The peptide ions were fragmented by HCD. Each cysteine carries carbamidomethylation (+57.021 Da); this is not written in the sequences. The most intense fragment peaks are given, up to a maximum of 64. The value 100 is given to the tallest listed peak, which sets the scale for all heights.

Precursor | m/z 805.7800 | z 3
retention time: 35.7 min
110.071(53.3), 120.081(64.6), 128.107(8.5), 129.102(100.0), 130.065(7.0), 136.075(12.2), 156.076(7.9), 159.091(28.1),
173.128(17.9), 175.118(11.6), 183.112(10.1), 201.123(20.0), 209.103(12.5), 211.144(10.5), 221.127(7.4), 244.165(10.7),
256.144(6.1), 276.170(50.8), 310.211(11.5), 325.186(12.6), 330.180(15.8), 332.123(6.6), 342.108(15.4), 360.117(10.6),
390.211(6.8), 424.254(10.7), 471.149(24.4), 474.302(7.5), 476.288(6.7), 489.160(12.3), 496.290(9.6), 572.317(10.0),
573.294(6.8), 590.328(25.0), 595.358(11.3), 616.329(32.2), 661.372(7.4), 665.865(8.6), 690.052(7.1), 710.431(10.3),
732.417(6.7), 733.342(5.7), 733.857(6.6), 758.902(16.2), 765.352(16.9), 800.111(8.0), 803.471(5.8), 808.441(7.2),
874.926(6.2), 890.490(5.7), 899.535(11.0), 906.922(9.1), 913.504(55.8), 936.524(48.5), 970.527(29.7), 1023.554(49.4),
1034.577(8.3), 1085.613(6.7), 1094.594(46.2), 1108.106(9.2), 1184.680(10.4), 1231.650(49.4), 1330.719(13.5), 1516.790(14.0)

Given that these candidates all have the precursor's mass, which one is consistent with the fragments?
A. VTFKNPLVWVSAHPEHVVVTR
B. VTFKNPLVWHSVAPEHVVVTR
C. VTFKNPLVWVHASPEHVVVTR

C
Matched ions (b and y): 22 for A, 19 for B and 25 for C.

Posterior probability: 99%
Ions assigned: imm. H (110.071), imm. F (120.081), imm. W (159.091), a2 (173.128), y1 (175.118), b2-H2O (183.112), b2 (201.123), internal-HA (209.103), internal-PL (211.144), y2 (276.170), internal-PLV (310.211), internal-NPL (325.186), b3-H2O (330.180), internal-FKN (390.211), internal-NPLV (424.254), y4 (474.302), b4 (476.288), internal-PLVW (496.290), b5-H2O (572.317), b5 (590.328), internal-PLVWV (595.358), y11^2+ (616.329), b11^2+ (661.372), y12^2+ (665.865), y18^3+ (690.052), y6 (710.431), internal-PLVWVH (732.417), y13^2+ (758.902), prec-NH3^3+ (800.111), y14^2+ (808.441), b8 (899.535), y16^2+ (913.504), y8 (936.524), y17^2+ (970.527), y9 (1023.554), y18^2+ (1034.577), b9 (1085.613), y10 (1094.594), y19^2+ (1108.106), b10 (1184.680), y11 (1231.650), y12 (1330.719), y13 (1516.790)